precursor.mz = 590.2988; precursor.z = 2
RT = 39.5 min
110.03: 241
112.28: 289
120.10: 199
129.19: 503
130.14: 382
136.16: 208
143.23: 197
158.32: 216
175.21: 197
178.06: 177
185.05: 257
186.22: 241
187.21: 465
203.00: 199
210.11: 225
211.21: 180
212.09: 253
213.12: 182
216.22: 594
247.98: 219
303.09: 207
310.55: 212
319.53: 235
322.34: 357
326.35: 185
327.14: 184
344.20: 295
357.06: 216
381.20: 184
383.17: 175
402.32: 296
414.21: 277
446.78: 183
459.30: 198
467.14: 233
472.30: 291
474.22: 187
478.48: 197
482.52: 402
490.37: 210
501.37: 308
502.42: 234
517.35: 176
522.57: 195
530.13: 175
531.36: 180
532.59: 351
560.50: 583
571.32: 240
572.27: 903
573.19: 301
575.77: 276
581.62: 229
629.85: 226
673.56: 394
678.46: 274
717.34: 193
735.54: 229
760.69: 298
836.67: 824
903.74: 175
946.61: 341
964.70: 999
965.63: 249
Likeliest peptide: SQQYLTHFR [very strong, 99%]
Modified residues: none | Chemical formula: C53H78N16O15 | Matched intensity: 31% | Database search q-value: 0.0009 | From protein: Elongation factor G (fusA, Q9RXK5) | Location: 6-14 | Species: Deinococcus radiodurans | Measured neutral mass: 1178.583 Da
Peak identities: [(175.21, "y1"), (322.34, "y2"), (459.30, "y3"), (560.50, "y4"), (673.56, "y5"), (836.67, "y6"), (964.70, "y7"), (216.22, "b2"), (344.20, "b3"), (326.35, "b3-18"), (490.37, "b4-17"), (581.62, "precursor-18^2"), (120.10, "F immonium"), (136.16, "Y immonium"), (965.63, "y7+i")]

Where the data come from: Digestion enzyme: trypsin. Fragment ions were generated by HCD. Low-resolution MS/MS; allow 0.5 m/z on fragment masses.